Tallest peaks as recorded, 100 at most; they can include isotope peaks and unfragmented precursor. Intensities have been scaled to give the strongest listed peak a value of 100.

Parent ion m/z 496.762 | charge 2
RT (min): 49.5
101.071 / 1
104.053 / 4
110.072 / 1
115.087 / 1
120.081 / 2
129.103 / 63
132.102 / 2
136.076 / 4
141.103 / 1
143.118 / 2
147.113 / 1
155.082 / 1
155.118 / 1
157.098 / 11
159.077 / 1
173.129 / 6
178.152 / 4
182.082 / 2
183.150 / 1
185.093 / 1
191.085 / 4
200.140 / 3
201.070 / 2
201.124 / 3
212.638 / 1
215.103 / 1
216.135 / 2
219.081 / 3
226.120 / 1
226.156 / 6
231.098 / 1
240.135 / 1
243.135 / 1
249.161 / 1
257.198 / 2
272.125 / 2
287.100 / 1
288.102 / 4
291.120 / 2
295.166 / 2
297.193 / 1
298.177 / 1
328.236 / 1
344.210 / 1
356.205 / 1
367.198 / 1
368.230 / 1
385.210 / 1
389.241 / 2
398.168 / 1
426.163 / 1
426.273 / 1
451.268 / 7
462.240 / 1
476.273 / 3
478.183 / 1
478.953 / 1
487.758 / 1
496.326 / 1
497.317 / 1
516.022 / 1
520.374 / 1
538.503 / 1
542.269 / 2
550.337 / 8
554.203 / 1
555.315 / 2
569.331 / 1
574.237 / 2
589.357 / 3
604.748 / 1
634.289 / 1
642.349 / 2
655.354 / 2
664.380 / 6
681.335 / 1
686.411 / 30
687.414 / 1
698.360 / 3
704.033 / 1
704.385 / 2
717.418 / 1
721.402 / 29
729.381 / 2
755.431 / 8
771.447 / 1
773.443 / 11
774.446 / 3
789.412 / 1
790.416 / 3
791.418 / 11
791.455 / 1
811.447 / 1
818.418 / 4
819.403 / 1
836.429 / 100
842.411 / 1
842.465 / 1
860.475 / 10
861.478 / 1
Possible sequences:
1. GVDGNVRLY (99%)
Modified residues: none
Formula: C43H69N13O14
Monoisotopic mass: 991.5087 Da
Explained intensity: 56%
Bonds covered: 7 of 8
From protein: WD repeat-containing protein 1 (WDR1, O75083)
Residues whose order the peaks leave open: G1-V2
Peaks accounted for: 129.103 a2+; 136.076 imm(Y); 157.098 b2+; 182.082 y1+; 215.103 internal-VD; 272.125 b3+; 287.100 internal-DGN; 295.166 y2+; 426.163 b5-NH3+; 451.268 y3+; 487.758 precursor-H2O++; 550.337 y4+; 664.380 y5+; 681.335 b7-NH3+; 698.360 b7+; 721.402 y6+; 811.447 b8+; 818.418 y7-H2O+; 819.403 y7-NH3+; 836.429 y7+
Likely interfering peptide: MSSPLSKEL, charge 2, m/z 496.26; its peaks: 132.102 y1+; 219.081 b2+; 389.241 y3+; 476.273 y4+; 589.357 y5+; 686.411 y6+; 773.443 y7+; 860.475 y8+

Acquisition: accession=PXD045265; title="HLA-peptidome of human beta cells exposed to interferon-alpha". organism=Homo sapiens. Experimental condition: strain: ECN90 beta-cell line; material: pancreatic beta cells; treatment: interferon-alpha; fraction: odd HPLC fractions pool. Enzyme: none (no digestion step). Instrument of acquisition: Q Exactive HF.